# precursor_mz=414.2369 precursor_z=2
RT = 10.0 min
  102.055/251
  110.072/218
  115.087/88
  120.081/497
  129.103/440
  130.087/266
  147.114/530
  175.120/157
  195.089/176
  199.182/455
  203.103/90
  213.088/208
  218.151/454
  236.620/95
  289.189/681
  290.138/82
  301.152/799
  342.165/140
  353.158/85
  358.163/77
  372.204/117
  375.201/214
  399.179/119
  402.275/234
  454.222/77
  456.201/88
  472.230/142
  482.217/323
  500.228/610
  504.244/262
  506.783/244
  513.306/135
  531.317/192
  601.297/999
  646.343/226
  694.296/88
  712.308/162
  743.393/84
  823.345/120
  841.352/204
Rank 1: LIPEAER
Match probability: 0.95
Other possibilities: none in contention
PTMs: none
Molecular formula: C36H62N10O12
Monoisotopic mass: 826.4549 Da
Intensity explained: 30%
Backbone bonds with an ion: 4 of 6
Source protein: Oligopeptidase F (DEACI_1797, A0A8S0WN92)
Taxon: Acididesulfobacillus acetoxydans
Precursor neutral mass: 826.459 Da
Explained peaks:
  102.055/251 [imm(E)]
  110.072/218 [unassigned]
  115.087/88 [unassigned]
  120.081/497 [unassigned]
  129.103/440 [unassigned]
  130.087/266 [unassigned]
  147.114/530 [unassigned]
  175.120/157 [y1]
  195.089/176 [unassigned]
  199.182/455 [a2]
  203.103/90 [unassigned]
  213.088/208 [unassigned]
  218.151/454 [unassigned]
  236.620/95 [unassigned]
  289.189/681 [unassigned]
  290.138/82 [unassigned]
  301.152/799 [y5++]
  342.165/140 [unassigned]
  353.158/85 [unassigned]
  358.163/77 [unassigned]
  372.204/117 [unassigned]
  375.201/214 [y3]
  399.179/119 [unassigned]
  402.275/234 [unassigned]
  454.222/77 [unassigned]
  456.201/88 [unassigned]
  472.230/142 [unassigned]
  482.217/323 [unassigned]
  500.228/610 [unassigned]
  504.244/262 [y4]
  506.783/244 [unassigned]
  513.306/135 [unassigned]
  531.317/192 [unassigned]
  601.297/999 [y5]
  646.343/226 [unassigned]
  694.296/88 [unassigned]
  712.308/162 [unassigned]
  743.393/84 [unassigned]
  823.345/120 [unassigned]
  841.352/204 [unassigned]
Likely co-fragmented peptide: FGHGTPDEIAAK/3 at m/z 414.88, with y1 147.11, y2 218.15, y3 289.19, b4 399.18, y4 402.28, b5 500.23, y5 531.32, y6 646.34, b7 712.31, y7 743.39, b8 841.35

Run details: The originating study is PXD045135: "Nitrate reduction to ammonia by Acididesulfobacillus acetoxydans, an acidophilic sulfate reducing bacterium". In terms of species, the sample is from Acididesulfobacillus acetoxydans. Digestion: trypsin. Fragmentation was carried out by HCD, with Orbitrap Exploris 480 as the instrument.